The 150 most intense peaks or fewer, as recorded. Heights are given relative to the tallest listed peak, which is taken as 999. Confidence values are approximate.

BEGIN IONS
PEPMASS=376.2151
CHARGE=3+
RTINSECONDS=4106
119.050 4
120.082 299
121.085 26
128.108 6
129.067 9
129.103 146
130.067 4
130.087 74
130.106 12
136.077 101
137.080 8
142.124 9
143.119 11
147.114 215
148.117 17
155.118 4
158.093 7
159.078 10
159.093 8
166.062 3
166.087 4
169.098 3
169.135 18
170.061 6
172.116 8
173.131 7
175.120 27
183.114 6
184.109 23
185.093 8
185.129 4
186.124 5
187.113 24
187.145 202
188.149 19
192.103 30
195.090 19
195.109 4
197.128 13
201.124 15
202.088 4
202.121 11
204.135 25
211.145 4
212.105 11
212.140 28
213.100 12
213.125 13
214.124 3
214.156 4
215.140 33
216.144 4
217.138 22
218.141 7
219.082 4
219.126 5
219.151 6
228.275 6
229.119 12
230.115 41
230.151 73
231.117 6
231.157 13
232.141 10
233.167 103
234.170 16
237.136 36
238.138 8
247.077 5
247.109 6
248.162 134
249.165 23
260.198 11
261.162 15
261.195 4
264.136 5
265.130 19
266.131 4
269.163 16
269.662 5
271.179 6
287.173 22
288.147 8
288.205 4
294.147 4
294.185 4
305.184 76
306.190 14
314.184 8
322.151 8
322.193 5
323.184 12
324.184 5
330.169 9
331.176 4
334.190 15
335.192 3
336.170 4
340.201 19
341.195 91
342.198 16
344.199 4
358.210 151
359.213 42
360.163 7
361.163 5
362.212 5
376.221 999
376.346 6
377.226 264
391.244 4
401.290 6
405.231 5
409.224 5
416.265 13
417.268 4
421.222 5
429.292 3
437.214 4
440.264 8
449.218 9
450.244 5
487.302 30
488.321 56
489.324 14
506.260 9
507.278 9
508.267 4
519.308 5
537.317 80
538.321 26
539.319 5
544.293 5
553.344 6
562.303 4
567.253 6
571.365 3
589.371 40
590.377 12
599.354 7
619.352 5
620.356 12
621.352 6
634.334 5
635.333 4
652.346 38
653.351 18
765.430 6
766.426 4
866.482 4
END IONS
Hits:
* FITLDPVHGK 0.99
Modifications: none
Chemical formula: C53H83N13O14
Calculated mass: 1125.6182 Da
Intensity explained: 30%
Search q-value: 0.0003
Protein match: EGF-like domain-containing protein (692651, A0A8R2R6E2)
Location: 425-434
Organism: Bombyx mori
Ion assignments:
m/z 147.11: y1
m/z 204.14: y2
m/z 341.20: y3
m/z 440.26: y4
m/z 537.32: y5
m/z 269.16: y5^2
m/z 652.35: y6
m/z 765.43: y7
m/z 866.48: y8
m/z 261.16: b2
m/z 362.21: b3
m/z 129.10: y1-18
m/z 130.09: y1-17
m/z 186.12: y2-18
m/z 323.18: y3-18
m/z 634.33: y6-18
m/z 344.20: b3-18
m/z 233.17: a2
m/z 330.17: int. TLD
m/z 334.19: int. PVH
m/z 449.22: int. DPVH
m/z 120.08: imm(F)
m/z 121.09: imm(F) 13C
m/z 130.11: y1-18 13C
m/z 148.12: y1 13C
m/z 234.17: a2 13C
m/z 269.66: y5^2 13C
m/z 324.18: y3-18 13C
m/z 335.19: int. PVH 13C
m/z 342.20: y3 13C
m/z 538.32: y5 13C
m/z 653.35: y6 13C
m/z 766.43: y7 13C

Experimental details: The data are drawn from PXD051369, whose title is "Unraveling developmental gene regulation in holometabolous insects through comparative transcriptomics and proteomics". The analysed material came from Bombyx mori. Sample conditions: material: whole animal; time: egg, freshly laid (white); stage: egg. Proteolysis was carried out with trypsin. Spectra were recorded on Orbitrap Exploris 480 using HCD fragmentation.